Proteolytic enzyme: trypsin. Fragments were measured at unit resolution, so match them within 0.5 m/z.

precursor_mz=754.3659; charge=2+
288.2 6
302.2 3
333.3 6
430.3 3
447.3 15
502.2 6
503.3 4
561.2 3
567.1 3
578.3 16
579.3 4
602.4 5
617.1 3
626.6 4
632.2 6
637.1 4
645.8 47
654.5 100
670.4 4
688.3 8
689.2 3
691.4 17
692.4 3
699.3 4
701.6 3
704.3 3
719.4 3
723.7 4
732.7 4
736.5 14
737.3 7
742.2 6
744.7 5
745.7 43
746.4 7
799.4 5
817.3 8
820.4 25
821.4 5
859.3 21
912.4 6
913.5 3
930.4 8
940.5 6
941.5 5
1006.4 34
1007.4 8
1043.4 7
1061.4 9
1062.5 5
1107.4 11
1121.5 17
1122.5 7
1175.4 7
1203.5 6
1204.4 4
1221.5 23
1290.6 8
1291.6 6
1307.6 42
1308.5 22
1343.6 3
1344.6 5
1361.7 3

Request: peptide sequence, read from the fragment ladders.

The precursor ion (m/z 754.3659, charge 2+) has a neutral mass of 1506.717 Da.

Series: y; read from: C-terminus; start: water plus a proton (19.018):
y? 333.3: +314.3 = perhaps K/Q + W (order unknown)
y? 447.3: +114.0 = N
y? 578.3: +131.0 = M
y? 691.4: +113.1 = L/I
y? 820.4: +129.0 = E
y? 1006.4: +186.0 = W
y? 1121.5: +115.1 = D
y? 1307.6: +186.1 = W
Difference between MH+ and the last y ion: 200.1 = perhaps A + E, or C + P, or L/I + S, or T + V (order unknown)

The b-ion series, read from the N-terminus, with a start of 1.007 (one proton):
b? 502.2: +501.2 = unidentified residues
b? 688.3: +186.1 = W
b? 817.3: +129.0 = E
b? 930.4: +113.1 = L/I
b? 1061.4: +131.0 = M
b? 1175.4: +114.0 = N
b? 1361.7: +186.3 = perhaps W, or A + D, or E + G, or S + V (order unknown)
The last b ion falls 128.0 short of MH+ minus water, which corresponds to K/Q

What the steps support is {200.1}WDWELMN{186.3}(K/Q); they leave the rest open. Any L could be I.

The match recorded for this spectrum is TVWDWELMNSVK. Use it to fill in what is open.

200.1 Da is TV, whose residues add up to 200.116.
186.3 Da is SV, whose residues add up to 186.100.
Calculated mass 1506.718 Da; observed 1506.717 Da.

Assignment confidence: 0.99
Fragment assignments:
333.3 → y3
447.3 → y4
578.3 → y5
691.4 → y6
820.4 → y7
1006.4 → y8
1121.5 → y9
1307.6 → y10
654.5 → y10^2+
502.2 → b4
688.3 → b5
817.3 → b6
930.4 → b7
1061.4 → b8
1175.4 → b9
1361.7 → b11
430.3 → y4-NH3
1290.6 → y10-NH3
799.4 → b6-H2O
912.4 → b7-H2O
1043.4 → b8-H2O
1343.6 → b11-H2O
1344.6 → b11-NH3
745.7 → p-H2O^2+
579.3 → y5 M+1
689.2 → b5 M+1
692.4 → y6 M+1
821.4 → y7 M+1
913.5 → b7-H2O M+1
1007.4 → y8 M+1
1062.5 → b8 M+1
1122.5 → y9 M+1
1291.6 → y10-NH3 M+1
1308.5 → y10 M+1